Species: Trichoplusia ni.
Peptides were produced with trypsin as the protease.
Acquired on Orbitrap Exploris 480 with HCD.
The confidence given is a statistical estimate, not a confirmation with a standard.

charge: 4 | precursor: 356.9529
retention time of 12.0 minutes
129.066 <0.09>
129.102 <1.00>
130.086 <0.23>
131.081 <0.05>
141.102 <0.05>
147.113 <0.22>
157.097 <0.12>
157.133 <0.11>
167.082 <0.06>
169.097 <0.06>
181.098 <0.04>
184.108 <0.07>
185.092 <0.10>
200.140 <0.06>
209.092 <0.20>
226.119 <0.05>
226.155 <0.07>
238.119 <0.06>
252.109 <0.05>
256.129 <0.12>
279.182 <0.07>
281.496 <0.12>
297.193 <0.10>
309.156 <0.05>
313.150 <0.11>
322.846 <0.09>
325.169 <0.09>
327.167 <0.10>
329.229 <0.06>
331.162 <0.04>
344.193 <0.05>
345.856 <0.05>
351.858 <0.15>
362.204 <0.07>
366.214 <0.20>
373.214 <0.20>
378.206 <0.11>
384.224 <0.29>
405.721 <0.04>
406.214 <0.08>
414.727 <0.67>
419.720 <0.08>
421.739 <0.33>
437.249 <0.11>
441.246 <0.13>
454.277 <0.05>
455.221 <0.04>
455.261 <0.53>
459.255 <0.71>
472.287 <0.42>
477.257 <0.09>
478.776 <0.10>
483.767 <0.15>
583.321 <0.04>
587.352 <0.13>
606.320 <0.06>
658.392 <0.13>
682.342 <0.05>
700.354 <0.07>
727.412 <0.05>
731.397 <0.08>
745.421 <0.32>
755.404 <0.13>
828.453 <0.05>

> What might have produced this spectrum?
KPASAQPSAKPGSAK
Conf.: 99%

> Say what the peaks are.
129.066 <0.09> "none"
129.102 <1.00> "y1-18"
130.086 <0.23> "y1-17"
131.081 <0.05> "none"
141.102 <0.05> "PA-28 internal"
147.113 <0.22> "y1"
157.097 <0.12> "PS-28 internal"
157.133 <0.11> "none"
167.082 <0.06> "PS-18 internal"
169.097 <0.06> "PA internal"
181.098 <0.04> "none"
184.108 <0.07> "none"
185.092 <0.10> "PS internal"
200.140 <0.06> "y2-18"
209.092 <0.20> "none"
226.119 <0.05> "QP internal"
226.155 <0.07> "b2"
238.119 <0.06> "PAS-18 internal"
252.109 <0.05> "none"
256.129 <0.12> "PAS internal"
279.182 <0.07> "b3-18"
281.496 <0.12> "y9(3+)"
297.193 <0.10> "b3"
309.156 <0.05> "none"
313.150 <0.11> "QPS internal"
322.846 <0.09> "none"
325.169 <0.09> "none"
327.167 <0.10> "PASA internal"
329.229 <0.06> "none"
331.162 <0.04> "none"
344.193 <0.05> "y4-18"
345.856 <0.05> "none"
351.858 <0.15> "none"
362.204 <0.07> "y4"
366.214 <0.20> "b4-18"
373.214 <0.20> "y8(2+)"
378.206 <0.11> "none"
384.224 <0.29> "b4"
405.721 <0.04> "none"
406.214 <0.08> "none"
414.727 <0.67> "none"
419.720 <0.08> "b9(2+)"
421.739 <0.33> "y9(2+)"
437.249 <0.11> "b5-18"
441.246 <0.13> "y5-18"
454.277 <0.05> "none"
455.221 <0.04> "none"
455.261 <0.53> "b5"
459.255 <0.71> "y5"
472.287 <0.42> "none"
477.257 <0.09> "y10-17(2+)"
478.776 <0.10> "none"
483.767 <0.15> "b10(2+)"
583.321 <0.04> "b6"
587.352 <0.13> "y6"
606.320 <0.06> "none"
658.392 <0.13> "y7"
682.342 <0.05> "none"
700.354 <0.07> "none"
727.412 <0.05> "y8-18"
731.397 <0.08> "none"
745.421 <0.32> "y8"
755.404 <0.13> "none"
828.453 <0.05> "none"

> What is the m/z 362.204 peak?
m/z 362.204 is identified as y4, representing the last 4 residues (GSAK), charge 1+.

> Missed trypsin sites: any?
No missed sites.

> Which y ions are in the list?
y1, y4, y5, y6, y7, y8 and y9.